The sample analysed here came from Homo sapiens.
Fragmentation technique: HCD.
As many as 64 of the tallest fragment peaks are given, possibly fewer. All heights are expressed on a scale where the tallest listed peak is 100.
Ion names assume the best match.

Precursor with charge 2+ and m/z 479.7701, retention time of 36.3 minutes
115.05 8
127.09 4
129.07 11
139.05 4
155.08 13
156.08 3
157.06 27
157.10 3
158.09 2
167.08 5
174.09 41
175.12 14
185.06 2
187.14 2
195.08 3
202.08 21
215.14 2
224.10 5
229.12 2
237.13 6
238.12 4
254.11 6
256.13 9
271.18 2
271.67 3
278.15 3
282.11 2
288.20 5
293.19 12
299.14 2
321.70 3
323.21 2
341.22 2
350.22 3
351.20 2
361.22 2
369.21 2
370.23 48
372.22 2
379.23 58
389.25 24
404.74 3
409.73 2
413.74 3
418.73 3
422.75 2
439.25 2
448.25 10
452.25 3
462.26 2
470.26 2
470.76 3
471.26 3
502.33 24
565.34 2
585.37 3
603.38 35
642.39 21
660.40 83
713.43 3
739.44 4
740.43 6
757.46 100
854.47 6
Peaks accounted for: 127.09 [int PG-CO], 155.08 [int PG], 158.09 [y1-NH3], 174.09 [a2], 175.12 [y1], 185.06 [b2-NH3], 187.14 [int TL-CO], 202.08 [b2], 215.14 [int TL], 238.12 [int PGT-H2O], 256.13 [int PGT], 271.18 [y2-NH3], 282.11 [b3-NH3], 288.20 [y2], 293.19 [y5-H2O²⁺], 299.14 [b3], 321.70 [y6-H2O²⁺], 369.21 [int PGTL], 370.23 [y7-H2O²⁺], 372.22 [y3-NH3], 379.23 [y7²⁺], 389.25 [y3], 413.74 [y8-H2O²⁺], 422.75 [y8²⁺], 470.26 [int PGTLT], 470.76 [p-H2O²⁺], 471.26 [p-NH3²⁺], 502.33 [y4], 585.37 [y5-H2O], 603.38 [y5], 642.39 [y6-H2O], 660.40 [y6], 739.44 [y7-H2O], 740.43 [y7-NH3], 757.46 [y7]
Potential peptides:
#1 NSPGTLTLR, high
Modified residues: none
Theoretical neutral mass: 957.5243 Da
Mass error: +1.4 ppm
Intensity explained: 81%
Protein: Cell division cycle-associated protein 3 (CDCA3, Q99618)
Location: 208-216
Species: Homo sapiens
Observed mass: 957.526 Da